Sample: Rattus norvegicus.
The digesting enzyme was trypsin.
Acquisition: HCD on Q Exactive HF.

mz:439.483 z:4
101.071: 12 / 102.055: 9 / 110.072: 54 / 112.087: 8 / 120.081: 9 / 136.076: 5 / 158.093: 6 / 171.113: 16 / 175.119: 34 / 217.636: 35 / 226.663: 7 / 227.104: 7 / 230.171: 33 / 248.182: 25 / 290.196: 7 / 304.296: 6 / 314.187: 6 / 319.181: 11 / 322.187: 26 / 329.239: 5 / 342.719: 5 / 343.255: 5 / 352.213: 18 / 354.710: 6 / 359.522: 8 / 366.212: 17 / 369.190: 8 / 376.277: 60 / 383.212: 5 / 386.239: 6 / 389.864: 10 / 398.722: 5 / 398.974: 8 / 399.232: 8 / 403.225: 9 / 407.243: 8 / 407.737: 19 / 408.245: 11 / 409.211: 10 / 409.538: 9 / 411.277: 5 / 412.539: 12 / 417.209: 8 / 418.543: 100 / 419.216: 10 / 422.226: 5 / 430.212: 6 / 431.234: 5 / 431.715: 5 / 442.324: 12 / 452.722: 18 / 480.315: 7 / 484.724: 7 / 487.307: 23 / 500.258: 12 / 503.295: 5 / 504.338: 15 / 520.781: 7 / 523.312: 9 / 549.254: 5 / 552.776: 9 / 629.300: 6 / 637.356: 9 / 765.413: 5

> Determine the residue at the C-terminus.
Lysine (K).

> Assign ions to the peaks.
376.277 [y1 +K(tmt)], 504.338 [y2 +Q], 343.255 [b1 +(tmt)-I], 480.315 [b2 +H], 366.212 [b4++ +NH], 552.776 [b7++ +M(ox)PE], 487.307 [y2-NH3], 629.300 [y8-H2O++], 101.071 [imm. Q], 102.055 [imm. E], 110.072 [imm. H], 230.171 [tag ion]

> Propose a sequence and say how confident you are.
(tmt)-IHNHM(ox)PEM(ox)QK(tmt)
Match confidence: 0.99
Not ruled out: none close

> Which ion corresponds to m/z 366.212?
It is b4++ at m/z 366.212: the first 4 residues (IHNH), charge 2+.

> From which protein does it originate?
OXA1L, mitochondrial inner membrane protein (Oxa1l, D3ZRH1), residues 230 to 239.

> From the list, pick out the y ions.
y1 and y2.